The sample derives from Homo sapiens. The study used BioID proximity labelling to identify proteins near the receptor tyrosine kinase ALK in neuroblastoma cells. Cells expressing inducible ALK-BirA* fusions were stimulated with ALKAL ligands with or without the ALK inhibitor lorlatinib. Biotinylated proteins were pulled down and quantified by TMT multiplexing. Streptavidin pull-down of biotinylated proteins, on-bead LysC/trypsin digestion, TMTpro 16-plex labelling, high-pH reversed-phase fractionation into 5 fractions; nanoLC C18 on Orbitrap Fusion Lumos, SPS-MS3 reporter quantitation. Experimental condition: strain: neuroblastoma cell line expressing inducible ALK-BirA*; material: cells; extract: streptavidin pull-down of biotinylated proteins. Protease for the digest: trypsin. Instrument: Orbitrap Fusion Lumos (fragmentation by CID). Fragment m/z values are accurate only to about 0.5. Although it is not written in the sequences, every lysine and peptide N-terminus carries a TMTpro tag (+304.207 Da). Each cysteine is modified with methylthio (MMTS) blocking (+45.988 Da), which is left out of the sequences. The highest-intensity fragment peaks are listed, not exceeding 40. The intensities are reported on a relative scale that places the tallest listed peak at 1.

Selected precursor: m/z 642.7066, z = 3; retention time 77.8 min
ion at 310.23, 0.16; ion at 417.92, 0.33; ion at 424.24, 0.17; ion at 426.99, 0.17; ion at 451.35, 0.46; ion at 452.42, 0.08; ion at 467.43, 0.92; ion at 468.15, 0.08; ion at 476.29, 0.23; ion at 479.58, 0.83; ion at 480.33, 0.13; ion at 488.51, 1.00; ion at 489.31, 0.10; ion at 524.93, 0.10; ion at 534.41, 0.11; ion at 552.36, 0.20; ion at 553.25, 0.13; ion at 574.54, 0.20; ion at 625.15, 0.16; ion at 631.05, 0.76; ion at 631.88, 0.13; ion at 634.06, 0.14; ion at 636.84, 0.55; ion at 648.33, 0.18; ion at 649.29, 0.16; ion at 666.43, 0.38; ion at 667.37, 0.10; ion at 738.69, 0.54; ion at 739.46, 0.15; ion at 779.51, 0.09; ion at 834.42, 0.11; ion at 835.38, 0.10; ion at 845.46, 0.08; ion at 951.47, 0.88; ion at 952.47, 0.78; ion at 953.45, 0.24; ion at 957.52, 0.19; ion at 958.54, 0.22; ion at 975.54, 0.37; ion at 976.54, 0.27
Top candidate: TPMMSVPVLNTK - 99%
Modified residues: only the fixed ones
Precursor mass error: +0.2 ppm
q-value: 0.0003
From protein: DNA-directed RNA polymerase I subunit RPA1 (POLR1A, O95602)
Neutral mass: 1925.098 Da
Order not fixed by the main ion series: T1-V6
Ions assigned:
ion at 310.23, 0.16 [n/a]; ion at 417.92, 0.33 [n/a]; ion at 424.24, 0.17 [n/a]; ion at 426.99, 0.17 [n/a]; ion at 451.35, 0.46 [y1]; ion at 452.42, 0.08 [y1 13C]; ion at 467.43, 0.92 [b6-H2O++]; ion at 468.15, 0.08 [n/a]; ion at 476.29, 0.23 [b6++]; ion at 479.58, 0.83 [n/a]; ion at 480.33, 0.13 [n/a]; ion at 488.51, 1.00 [y6++]; ion at 489.31, 0.10 [n/a]; ion at 524.93, 0.10 [b7++]; ion at 534.41, 0.11 [y2-H2O]; ion at 552.36, 0.20 [y2]; ion at 553.25, 0.13 [n/a]; ion at 574.54, 0.20 [b8++]; ion at 625.15, 0.16 [n/a]; ion at 631.05, 0.76 [b9++]; ion at 631.88, 0.13 [n/a]; ion at 634.06, 0.14 [n/a]; ion at 636.84, 0.55 [p-H2O+++]; ion at 648.33, 0.18 [y3-H2O]; ion at 649.29, 0.16 [n/a]; ion at 666.43, 0.38 [y3]; ion at 667.37, 0.10 [y3 13C]; ion at 738.69, 0.54 [b11++]; ion at 739.46, 0.15 [n/a]; ion at 779.51, 0.09 [y4]; ion at 834.42, 0.11 [b5-H2O]; ion at 835.38, 0.10 [n/a]; ion at 845.46, 0.08 [n/a]; ion at 951.47, 0.88 [b6]; ion at 952.47, 0.78 [n/a]; ion at 953.45, 0.24 [n/a]; ion at 957.52, 0.19 [n/a]; ion at 958.54, 0.22 [y6-NH3]; ion at 975.54, 0.37 [y6]; ion at 976.54, 0.27 [y6 13C]